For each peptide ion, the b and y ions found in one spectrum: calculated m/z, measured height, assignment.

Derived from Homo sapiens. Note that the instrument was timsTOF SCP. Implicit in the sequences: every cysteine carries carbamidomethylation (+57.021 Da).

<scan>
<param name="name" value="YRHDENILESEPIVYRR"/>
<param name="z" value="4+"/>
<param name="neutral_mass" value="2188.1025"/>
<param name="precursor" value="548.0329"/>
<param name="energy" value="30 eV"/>
<moz>286.632 320.172 351.154 402.248 408.175 457.231 464.717 466.769 494.283 510.285 521.259 572.258 574.807 593.352 631.349 687.891 701.300 706.436 803.489 815.343 928.427</moz>
<ab>37 18 27 28 100 31 29 33 20 28 13 20 61 12 41 18 26 20 15 13 26</ab>
<ion>"b4++" "b2+" "b5++" "y6++" "b6++" "b3+" "b7++" "y7++" "y3+" "y8++" "b8++" "b4+" "y9++" "y4+" "y10++" "y11++" "b5+" "y5+" "y6+" "b6+" "b7+"</ion>
</scan>

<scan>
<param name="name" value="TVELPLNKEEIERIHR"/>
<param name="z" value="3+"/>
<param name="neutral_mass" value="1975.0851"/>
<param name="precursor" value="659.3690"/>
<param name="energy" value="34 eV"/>
<moz>330.166 425.262 443.250 581.363 662.360 718.902 767.428 767.430 823.970 888.492 938.026 952.532</moz>
<ab>53 31 44 27 32 62 63 45 18 100 27 19</ab>
<ion>"b3+" "y3+" "b4+" "y4+" "y10++" "y11++" "y12++" "b7+" "y13++" "y14++" "y15++" "y7+"</ion>
</scan>

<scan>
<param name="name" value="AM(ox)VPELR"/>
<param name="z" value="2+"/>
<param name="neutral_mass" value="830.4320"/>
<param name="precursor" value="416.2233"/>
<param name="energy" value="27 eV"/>
<moz>318.148 417.246 514.298 613.367 760.402</moz>
<ab>49 42 100 50 35</ab>
<ion>"b3+" "y3+" "y4+" "y5+" "y6+"</ion>
</scan>

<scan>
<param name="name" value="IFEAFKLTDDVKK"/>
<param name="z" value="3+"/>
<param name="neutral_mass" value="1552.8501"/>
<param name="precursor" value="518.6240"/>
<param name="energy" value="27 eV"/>
<moz>261.160 275.208 374.276 390.202 409.735 461.239 473.782 547.316 582.835 604.330 647.356 705.378 720.890 736.403 818.462 849.487 946.557</moz>
<ab>30 72 38 32 69 100 35 17 57 52 74 75 84 31 30 39 45</ab>
<ion>"b2+" "y2+" "y3+" "b3+" "y7++" "b4+" "y8++" "y9++" "y10++" "y5+" "y11++" "y6+" "y12++" "b6+" "y7+" "b7+" "y8+"</ion>
</scan>

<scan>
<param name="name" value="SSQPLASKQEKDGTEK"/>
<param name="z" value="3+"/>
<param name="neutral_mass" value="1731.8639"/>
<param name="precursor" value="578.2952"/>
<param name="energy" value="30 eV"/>
<moz>303.130 377.203 400.183 434.225 513.267 531.775 549.251 575.291 610.810 650.331 667.352 677.346 715.878 779.907 806.389 927.489 934.448</moz>
<ab>20 14 10 13 8 21 36 10 38 19 12 10 100 20 6 6 8</ab>
<ion>"b3+" "y3+" "b4+" "y4+" "b5+" "y9++" "y5+" "y10++" "y11++" "b12++" "y12++" "y6+" "y13++" "y14++" "y7+" "b9+" "y8+"</ion>
</scan>

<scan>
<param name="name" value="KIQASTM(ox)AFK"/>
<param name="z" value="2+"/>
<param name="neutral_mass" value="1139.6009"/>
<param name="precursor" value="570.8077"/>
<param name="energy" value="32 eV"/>
<moz>242.186 294.181 365.218 370.245 512.254 528.314 613.301 629.362 700.333 771.371 776.397 847.434 899.429 1012.513</moz>
<ab>67 94 52 100 61 77 83 48 47 41 42 33 73 37</ab>
<ion>"b2+" "y2+" "y3+" "b3+" "y4+" "b5+" "y5+" "b6+" "y6+" "y7+" "b7+" "b8+" "y8+" "y9+"</ion>
</scan>

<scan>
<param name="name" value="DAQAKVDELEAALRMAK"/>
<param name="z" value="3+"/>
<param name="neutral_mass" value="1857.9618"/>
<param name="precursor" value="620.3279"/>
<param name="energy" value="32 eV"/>
<moz>187.071 315.130 380.729 386.167 485.746 501.792 505.292 514.262 550.267 566.313 613.330 618.376 673.361 689.413 728.357 737.408 755.897 760.450 772.927 836.956 856.935 857.400 889.492 970.484 1099.527 1544.846</moz>
<ab>53 55 71 41 52 62 38 26 100 55 29 34 48 31 31 13 45 67 34 37 54 45 26 43 25 4</ab>
<ion>"b2+" "b3+" "y7++" "b4+" "b9++" "y9++" "y4+" "b5+" "b10++" "y10++" "b6+" "y5+" "y12++" "y6+" "b7+" "y13++" "b14++" "y7+" "y14++" "y15++" "b16++" "b8+" "y8+" "b9+" "b10+" "y14+"</ion>
</scan>

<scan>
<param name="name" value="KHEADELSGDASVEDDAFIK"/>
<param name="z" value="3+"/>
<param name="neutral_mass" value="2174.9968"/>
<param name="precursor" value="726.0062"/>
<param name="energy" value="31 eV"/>
<moz>355.659 395.204 407.265 412.201 455.717 466.241 468.737 484.228 512.253 541.741 547.772 577.260 581.268 593.329 620.776 633.796 670.310 677.312 708.356 710.310 733.854 734.831 792.345 823.394 837.399 885.377 910.427 936.467 958.911 967.448 1015.453 1023.499 1082.475 1094.536 1153.512 1240.544</moz>
<ab>9 45 33 48 13 16 16 43 29 100 35 68 14 32 38 23 29 19 27 23 9 14 29 9 38 29 20 21 41 6 28 34 11 27 21 17</ab>
<ion>"b6++" "b3+" "y3+" "b7++" "b8++" "b4+" "y8++" "b9++" "y9++" "b10++" "y10++" "b11++" "b5+" "y5+" "b12++" "y12++" "b13++" "y13++" "y6+" "b6+" "y14++" "b14++" "b15++" "b7+" "y7+" "b17++" "b8+" "y8+" "b18++" "b9+" "b19++" "y9+" "b10+" "y10+" "b11+" "b12+"</ion>
</scan>

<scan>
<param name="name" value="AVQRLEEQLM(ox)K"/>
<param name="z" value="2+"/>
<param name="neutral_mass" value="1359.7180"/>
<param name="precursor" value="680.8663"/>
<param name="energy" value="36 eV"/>
<moz>294.148 407.232 455.272 535.291 568.357 697.399 826.442 954.500 1067.584</moz>
<ab>100 39 40 58 34 74 75 69 51</ab>
<ion>"y2+" "y3+" "b4+" "y4+" "b5+" "b6+" "b7+" "b8+" "b9+"</ion>
</scan>

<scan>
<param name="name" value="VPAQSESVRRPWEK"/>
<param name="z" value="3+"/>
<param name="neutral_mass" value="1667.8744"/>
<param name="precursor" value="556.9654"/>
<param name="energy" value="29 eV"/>
<moz>555.804 559.287 593.820 612.299 637.336 701.365 736.884 785.410</moz>
<ab>81 69 100 40 56 61 66 87</ab>
<ion>"b10++" "y4+" "y9++" "b6+" "y10++" "y11++" "y12++" "y13++"</ion>
</scan>

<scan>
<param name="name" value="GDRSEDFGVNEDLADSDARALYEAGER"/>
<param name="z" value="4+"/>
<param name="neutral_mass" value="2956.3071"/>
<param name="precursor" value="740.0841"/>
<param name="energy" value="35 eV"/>
<moz>329.157 361.183 416.189 432.220 432.678 482.212 539.233 545.231 561.263 568.296 603.755 625.810 660.258 661.268 669.326 717.810 724.326 726.839 753.329 762.358 807.327 818.900 837.410 864.348 876.413 940.935 963.417 997.956 1025.441 1077.460 1321.529</moz>
<ab>38 22 4 35 28 32 54 41 35 40 24 44 45 19 36 54 22 36 13 100 39 31 23 65 73 36 33 42 29 46 29</ab>
<ion>"b3+" "y3+" "b4+" "y4+" "b8++" "b9++" "b10++" "b5+" "y5+" "y10++" "b11++" "y11++" "b6+" "b12++" "y12++" "b13++" "y6+" "y13++" "b14++" "y14++" "b7+" "y15++" "y7+" "b8+" "y16++" "y17++" "b9+" "y18++" "b19++" "b10+" "b12+"</ion>
</scan>